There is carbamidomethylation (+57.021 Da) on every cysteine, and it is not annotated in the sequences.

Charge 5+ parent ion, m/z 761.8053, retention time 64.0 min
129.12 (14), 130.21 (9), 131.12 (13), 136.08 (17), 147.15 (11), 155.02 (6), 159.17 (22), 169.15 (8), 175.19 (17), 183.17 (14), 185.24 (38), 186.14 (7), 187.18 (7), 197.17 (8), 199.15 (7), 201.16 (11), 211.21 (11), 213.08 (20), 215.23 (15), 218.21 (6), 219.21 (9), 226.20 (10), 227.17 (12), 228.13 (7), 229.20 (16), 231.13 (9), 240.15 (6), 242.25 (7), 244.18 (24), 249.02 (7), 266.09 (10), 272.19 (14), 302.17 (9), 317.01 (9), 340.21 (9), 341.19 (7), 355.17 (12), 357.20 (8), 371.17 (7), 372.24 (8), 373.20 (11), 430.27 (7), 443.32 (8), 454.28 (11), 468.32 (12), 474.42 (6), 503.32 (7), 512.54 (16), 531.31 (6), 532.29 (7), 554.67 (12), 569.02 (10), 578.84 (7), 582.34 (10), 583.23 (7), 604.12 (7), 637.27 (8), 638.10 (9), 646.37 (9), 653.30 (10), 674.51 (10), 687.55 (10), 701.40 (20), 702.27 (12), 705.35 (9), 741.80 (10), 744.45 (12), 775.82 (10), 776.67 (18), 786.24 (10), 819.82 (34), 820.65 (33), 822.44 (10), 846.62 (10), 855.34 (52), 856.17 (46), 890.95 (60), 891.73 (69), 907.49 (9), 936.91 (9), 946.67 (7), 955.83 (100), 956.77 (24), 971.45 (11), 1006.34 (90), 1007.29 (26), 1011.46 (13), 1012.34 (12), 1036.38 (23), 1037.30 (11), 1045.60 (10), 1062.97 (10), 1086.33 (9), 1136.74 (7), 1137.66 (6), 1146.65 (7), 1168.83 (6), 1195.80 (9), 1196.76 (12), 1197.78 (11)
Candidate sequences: {"RLPHGAYVELHQPLGPVDEHGHPIPLEYAGAPLPK": 0.99}
Bonds covered: 10 of 34 | Protein: Cytochrome bc1 complex cytochrome b subunit (MSMEG_4263, A0R052) | Position in protein: 452-486 | Species: Mycolicibacterium smegmatis | Order not fixed by the main ion series: R1-E9, P13-Y28, G30-A31
Interpreted peaks: y1 (147.15) | y2 (244.18) | y3 (357.20) | y4 (454.28) | y6 (582.34) | y7 (653.30) | y25 3+ (890.95) | b9 2+ (512.54) | b10 (1136.74) | b10 2+ (569.02) | b11 2+ (637.27) | b12 2+ (701.40) | y2-H2O (226.20) | y2-NH3 (227.17) | y3-NH3 (340.21) | a2 (242.25) | a1 or y1-H2O (129.12) | y27 3+ or y18 2+ (971.45) | Imm-Y (136.08)

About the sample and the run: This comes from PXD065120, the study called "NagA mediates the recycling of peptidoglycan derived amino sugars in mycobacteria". organism=Mycolicibacterium smegmatis. Conditions of this sample: material: whole cells; medium: Middlebrook 7H9; time: mid-exponential phase (OD600 0.8); genotype: wild type. The digestion used trypsin. Measured on Orbitrap Fusion. Low-resolution MS/MS; allow 0.5 m/z on fragment masses.